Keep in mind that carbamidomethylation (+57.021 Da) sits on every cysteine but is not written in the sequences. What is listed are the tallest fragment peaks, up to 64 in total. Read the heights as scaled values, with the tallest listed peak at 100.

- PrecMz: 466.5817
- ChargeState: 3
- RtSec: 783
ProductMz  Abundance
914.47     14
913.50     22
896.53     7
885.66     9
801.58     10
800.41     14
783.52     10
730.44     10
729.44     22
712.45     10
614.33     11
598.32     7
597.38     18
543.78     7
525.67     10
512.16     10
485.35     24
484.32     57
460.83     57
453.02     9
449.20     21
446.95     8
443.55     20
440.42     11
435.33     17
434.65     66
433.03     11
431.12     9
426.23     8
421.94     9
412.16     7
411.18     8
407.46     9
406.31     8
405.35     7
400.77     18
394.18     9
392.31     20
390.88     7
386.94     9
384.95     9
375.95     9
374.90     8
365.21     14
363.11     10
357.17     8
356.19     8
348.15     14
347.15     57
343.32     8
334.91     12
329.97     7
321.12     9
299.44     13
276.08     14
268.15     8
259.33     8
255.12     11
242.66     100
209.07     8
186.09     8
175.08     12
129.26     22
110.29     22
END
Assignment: AGGPSDPFAPVRAR
Conf.: 90%
Modifications: none
Chemical formula: C61H96N20O18
Theoretical neutral mass: 1396.7211 Da
Explained intensity: 29%
Backbone bonds with an ion: 6 of 13
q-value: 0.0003
Measured neutral mass: 1396.723 Da
Residues whose order the peaks leave open: A1-G2, P4-D6, P7-F8, P10-A13
Peak annotations: b2 at 129.26; y1 at 175.08; b3 at 186.09; b8++ at 365.21; b9++ at 400.77; y11+++ at 405.35; b10-H2O++ at 440.42; prec-H2O+++ at 460.83; y4-NH3 at 484.32; b8 at 729.44; b8 isotope at 730.44; b9 at 800.41; y8-NH3 at 896.53; y8 at 913.50; y8 isotope at 914.47

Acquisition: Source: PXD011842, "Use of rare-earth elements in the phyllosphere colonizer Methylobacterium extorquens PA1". Sampled organism(s): Methylorubrum extorquens PA1. Proteolytic enzyme: trypsin. Instrument = Orbitrap Fusion; fragmentation = HCD. Low-resolution MS/MS; allow 0.5 m/z on fragment masses.